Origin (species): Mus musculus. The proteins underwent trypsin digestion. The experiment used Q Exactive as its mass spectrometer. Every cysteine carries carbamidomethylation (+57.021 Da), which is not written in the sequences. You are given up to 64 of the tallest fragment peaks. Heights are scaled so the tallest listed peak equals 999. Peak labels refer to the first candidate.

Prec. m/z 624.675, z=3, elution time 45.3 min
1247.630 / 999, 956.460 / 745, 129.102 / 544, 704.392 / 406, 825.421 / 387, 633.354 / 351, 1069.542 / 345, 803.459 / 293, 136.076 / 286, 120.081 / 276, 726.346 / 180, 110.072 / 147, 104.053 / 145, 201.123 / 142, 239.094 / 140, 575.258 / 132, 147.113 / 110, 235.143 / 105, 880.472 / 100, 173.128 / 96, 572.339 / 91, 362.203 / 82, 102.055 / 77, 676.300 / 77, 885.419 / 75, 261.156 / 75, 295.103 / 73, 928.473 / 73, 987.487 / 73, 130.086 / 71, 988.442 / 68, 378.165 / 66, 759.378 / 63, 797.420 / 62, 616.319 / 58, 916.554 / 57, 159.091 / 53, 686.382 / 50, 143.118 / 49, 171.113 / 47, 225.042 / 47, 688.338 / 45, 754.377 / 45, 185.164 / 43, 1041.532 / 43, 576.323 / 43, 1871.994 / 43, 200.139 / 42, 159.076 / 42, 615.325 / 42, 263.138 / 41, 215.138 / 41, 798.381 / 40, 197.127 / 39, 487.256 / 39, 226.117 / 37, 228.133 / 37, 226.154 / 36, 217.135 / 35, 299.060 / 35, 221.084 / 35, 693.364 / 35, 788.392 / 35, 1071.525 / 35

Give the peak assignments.
y1 +K (147.113); y2 +N (261.156); y3 +T (362.203); y6 +GTL (633.354); y7 +A (704.392); y8 +V (803.459); b2 +AS (159.076); b7 (726.346); b8 +V (825.421); b9 +M (956.460); b10 +I (1069.542); y1-H2O (129.102); y1-NH3 (130.086); y7-H2O (686.382); b16-H2O++ (797.420); a3 (228.133); p (1871.994); int VA-CO (143.118); int VA (171.113); int TL-H2O (197.127); int TL (215.138); immonium M (104.053)

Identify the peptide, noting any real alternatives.
1) ASPRQADVMIVAGTLTNK (0.99)

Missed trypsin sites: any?
Missed cleavages: 1; C-terminal to R4.

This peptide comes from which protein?
NADH dehydrogenase [ubiquinone] iron-sulfur protein 7, mitochondrial (Ndufs7, Q9DC70), residues 123 to 140.

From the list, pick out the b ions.
b2, b7, b8, b9 and b10.